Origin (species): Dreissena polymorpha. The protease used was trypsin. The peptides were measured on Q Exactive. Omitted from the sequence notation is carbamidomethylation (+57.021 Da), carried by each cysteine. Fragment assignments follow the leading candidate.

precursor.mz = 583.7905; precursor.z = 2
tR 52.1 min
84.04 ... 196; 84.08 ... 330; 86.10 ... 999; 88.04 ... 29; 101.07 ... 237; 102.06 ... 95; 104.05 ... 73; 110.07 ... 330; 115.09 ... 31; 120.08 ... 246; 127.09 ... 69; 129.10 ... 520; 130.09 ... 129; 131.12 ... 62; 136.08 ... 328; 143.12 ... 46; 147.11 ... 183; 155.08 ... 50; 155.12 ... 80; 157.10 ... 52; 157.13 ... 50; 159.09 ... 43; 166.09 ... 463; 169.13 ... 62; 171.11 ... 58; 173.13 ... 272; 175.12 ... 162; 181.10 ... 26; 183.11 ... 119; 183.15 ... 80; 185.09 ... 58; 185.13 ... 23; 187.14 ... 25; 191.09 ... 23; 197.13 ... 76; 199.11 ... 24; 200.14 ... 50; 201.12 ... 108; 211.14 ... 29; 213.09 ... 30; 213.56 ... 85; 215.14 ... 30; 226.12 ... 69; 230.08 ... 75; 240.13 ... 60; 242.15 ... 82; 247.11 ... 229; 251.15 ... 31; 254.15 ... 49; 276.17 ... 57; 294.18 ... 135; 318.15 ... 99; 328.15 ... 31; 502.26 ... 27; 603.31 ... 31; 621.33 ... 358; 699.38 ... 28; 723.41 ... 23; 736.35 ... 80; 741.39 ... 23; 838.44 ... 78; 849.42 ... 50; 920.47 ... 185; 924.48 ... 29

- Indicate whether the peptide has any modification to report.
  Yes, the following: oxidation on M2.

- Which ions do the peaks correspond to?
  84.04: immonium E-H2O
84.08: immonium K-NH3
86.10: immonium L/I
88.04: immonium D
102.06: immonium E
104.05: immonium M
120.08: immonium F
129.10: y1-H2O
130.09: y1-NH3
147.11: y1
183.11: b2-CH4SO
247.11: b2
254.15: b3-CH4SO
294.18: y2
318.15: b3
328.15: internal-PTE
603.31: y5-H2O
621.33: y5
736.35: y6
920.47: y8

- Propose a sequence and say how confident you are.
  VM[+15.9949]AIDPTEFK - 0.99

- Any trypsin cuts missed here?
  None present.